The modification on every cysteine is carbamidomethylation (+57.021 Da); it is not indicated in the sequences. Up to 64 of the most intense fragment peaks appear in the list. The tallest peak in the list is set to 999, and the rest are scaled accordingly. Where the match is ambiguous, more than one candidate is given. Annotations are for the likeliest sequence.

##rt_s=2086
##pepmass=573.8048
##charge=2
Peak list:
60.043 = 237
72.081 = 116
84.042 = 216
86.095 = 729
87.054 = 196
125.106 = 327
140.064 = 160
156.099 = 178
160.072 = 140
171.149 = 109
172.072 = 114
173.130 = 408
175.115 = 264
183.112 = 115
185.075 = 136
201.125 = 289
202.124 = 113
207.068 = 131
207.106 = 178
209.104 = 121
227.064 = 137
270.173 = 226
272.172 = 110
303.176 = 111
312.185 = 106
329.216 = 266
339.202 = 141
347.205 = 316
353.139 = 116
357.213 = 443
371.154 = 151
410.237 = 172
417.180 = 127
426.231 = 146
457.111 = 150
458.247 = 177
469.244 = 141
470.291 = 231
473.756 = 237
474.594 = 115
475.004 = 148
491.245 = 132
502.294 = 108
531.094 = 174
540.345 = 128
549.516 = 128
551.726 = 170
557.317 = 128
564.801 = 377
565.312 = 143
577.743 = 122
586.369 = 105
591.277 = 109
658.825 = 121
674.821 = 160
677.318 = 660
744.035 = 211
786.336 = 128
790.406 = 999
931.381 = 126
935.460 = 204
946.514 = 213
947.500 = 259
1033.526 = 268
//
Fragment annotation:
- 347.205: y3 +ATR
- 677.318: y6 +SQD
- 790.406: y7 +L
- 946.514: y9 +GV
- 473.756: y9++
- 1033.526: y10 +S
- 201.125: b2 +LS
- 357.213: b4 +GV
- 470.291: b5 +L
- 183.112: b2-H2O
- 339.202: b4-H2O
- 173.130: a2
- 329.216: a4
- 564.801: precursor-H2O++
- 60.043: S immonium
- 72.081: V immonium
- 86.095: L/I immonium
Possible identities:
1. LSGVLSQDATR 90%
Modifications: none
Chemical formula: C47H83N15O18
Precursor mass error: -7.8 ppm
Explained intensity: 46%
Backbone bonds with an ion: 5 of 10
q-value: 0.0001
Species: Haloferax mediterranei
Observed mass: 1145.595 Da
Order not shown by the fragments: G3-V4, S6-D8, A9-R11

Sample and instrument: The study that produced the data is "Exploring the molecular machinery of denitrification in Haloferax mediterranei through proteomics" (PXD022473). Taxon: Haloferax mediterranei ATCC 33500. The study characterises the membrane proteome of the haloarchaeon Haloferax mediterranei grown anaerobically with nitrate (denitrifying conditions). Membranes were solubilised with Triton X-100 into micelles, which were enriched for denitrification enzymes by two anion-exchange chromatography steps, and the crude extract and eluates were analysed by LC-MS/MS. Recorded for this sample: strain: R-4 (ATCC 33500); material: membrane fraction (detergent micelles); genotype: wild type; treatment: anaerobic with 50 mM nitrate (denitrifying); time: 6 days anaerobic incubation; medium: 20% salt water with 0.5% yeast extract; extract: Triton X-100 solubilised membrane proteins; method: reversed-phase peptide LC, positive ESI QTOF, Auto MS/MS. The digesting enzyme was trypsin. Precursors were fragmented using CID.